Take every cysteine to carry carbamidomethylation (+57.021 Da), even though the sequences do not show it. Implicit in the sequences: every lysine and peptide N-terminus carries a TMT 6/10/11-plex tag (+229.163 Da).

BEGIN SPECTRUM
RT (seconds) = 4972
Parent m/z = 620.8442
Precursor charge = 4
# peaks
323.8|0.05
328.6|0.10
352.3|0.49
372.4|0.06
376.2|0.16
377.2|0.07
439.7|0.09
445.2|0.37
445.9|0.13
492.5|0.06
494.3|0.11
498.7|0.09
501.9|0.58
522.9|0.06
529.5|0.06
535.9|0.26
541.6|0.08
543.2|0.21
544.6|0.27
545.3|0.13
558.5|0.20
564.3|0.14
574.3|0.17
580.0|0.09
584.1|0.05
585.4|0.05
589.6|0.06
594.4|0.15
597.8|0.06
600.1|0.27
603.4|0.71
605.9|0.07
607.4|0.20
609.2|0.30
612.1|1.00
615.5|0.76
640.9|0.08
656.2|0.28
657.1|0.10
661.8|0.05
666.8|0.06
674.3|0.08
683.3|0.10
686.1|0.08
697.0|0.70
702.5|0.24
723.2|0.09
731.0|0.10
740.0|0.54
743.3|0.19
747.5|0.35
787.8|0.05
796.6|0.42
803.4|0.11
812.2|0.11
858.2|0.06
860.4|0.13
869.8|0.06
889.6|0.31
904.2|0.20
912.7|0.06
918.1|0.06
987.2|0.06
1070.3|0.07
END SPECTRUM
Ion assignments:
376.2  y1 +K
323.8  y3^2+ +NR
352.3  y4^2+ +G
445.2  y5^2+ +W
501.9  y6^2+ +I
558.5  y7^2+ +I
615.5  y8^2+ +N
697.0  y9^2+ +Y
747.5  y10^2+ +T
498.7  y10^3+
812.2  y11^2+ +E
580.0  y12^3+ +D
609.2  y13^3+ +S
543.2  b3 +EAL
656.2  b4 +L
743.3  b5 +S
858.2  b6 +D
987.2  b7 +E
544.6  b8^2+ +T
683.3  b10^2+ +YN
740.0  b11^2+ +I
796.6  b12^2+ +I
918.1  b14^2+ +WG
674.3  b10-H2O^2+
731.0  b11-H2O^2+
889.6  b13^2+ or y5
657.1  b4 iso1
Peptide candidates: {"EALLSDETYNIIWGNRK": 0.99}
PTMs: only the fixed ones; Molecular formula: C106[13C]8H180N26[15N]2O33; Monoisotopic mass: 2479.3477 Da; Error: +0.0 ppm; Taxon: Mus musculus

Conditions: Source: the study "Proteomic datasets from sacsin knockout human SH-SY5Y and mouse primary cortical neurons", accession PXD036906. The sample was prepared from Mus musculus. For digestion, trypsin was used. Fragmented by CID. Fragments were measured at unit resolution, so match them within 0.5 m/z.